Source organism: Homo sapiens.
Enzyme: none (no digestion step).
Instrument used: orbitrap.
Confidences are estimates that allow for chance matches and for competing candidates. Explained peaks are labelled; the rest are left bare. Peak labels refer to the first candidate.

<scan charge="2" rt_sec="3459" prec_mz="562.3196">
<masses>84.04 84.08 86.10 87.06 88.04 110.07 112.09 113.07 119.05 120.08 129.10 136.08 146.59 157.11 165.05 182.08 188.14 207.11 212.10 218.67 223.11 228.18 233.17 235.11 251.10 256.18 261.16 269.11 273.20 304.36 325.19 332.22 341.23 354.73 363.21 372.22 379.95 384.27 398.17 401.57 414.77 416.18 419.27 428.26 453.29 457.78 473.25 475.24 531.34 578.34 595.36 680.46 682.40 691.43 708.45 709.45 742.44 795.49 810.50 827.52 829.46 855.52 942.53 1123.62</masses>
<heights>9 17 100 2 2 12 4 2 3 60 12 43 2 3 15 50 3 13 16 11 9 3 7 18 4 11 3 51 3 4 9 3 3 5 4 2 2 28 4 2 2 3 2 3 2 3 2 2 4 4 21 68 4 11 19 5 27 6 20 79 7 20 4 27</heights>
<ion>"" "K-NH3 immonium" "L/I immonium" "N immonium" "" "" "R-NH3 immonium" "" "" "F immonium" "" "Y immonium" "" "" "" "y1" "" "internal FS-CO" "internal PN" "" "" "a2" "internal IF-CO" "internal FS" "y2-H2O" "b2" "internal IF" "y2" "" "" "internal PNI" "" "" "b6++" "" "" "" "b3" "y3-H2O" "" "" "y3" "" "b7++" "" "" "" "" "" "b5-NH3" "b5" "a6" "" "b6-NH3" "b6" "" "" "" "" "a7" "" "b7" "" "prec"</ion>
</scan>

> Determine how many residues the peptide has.
A total of 9 residues.

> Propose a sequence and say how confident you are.
RVKPNIFSY
Conf.: secure

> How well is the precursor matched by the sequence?
Computed m/z 562.3166, giving +5.4 ppm error.

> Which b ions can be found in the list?
b2, b3, b5, b6 and b7.

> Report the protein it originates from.
Pseudouridylate synthase 7 homolog (PUS7, Q96PZ0), residues 281 to 289.

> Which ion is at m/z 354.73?
m/z 354.73 is labelled b6++, which refers to the first 6 residues (RVKPNI), charge 2+.